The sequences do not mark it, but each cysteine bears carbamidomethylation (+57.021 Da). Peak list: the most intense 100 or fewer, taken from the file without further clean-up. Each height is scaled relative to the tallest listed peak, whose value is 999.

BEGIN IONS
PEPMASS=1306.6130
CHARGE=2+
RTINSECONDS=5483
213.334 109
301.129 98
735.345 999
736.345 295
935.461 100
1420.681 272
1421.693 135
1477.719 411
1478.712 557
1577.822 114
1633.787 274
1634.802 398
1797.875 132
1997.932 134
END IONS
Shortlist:
1) NWSEVAEYGVGPASMVTVPASSMSR (prob. 90%)
Mods: none
Precursor mass error: +2.6 ppm
Explained intensity: 88%
Bonds covered: 6 of 24
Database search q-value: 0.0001
Order not fixed by the main ion series: N1-W2, S3-Y8, G9-V10, P12-V16, T17-V18, P19-R25
Peak annotations:
| m/z | ion |
|---|---|
| 301.13 | b2 |
| 735.35 | y7 |
| 736.35 | y7 isotope |
| 935.46 | y9 |
| 1420.68 | y14 |
| 1421.69 | y14 isotope |
| 1477.72 | y15 |
| 1478.71 | y15 isotope |
| 1633.79 | y17 |
| 1634.80 | y17 isotope |

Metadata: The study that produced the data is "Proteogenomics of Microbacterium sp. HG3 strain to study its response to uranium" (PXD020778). Sample species: Microbacterium sp. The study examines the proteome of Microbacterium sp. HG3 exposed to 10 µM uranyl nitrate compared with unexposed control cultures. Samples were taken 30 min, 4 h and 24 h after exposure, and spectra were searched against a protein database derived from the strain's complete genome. Recorded for this sample: strain: HG3. Digestion enzyme: trypsin. Run on Q Exactive HF.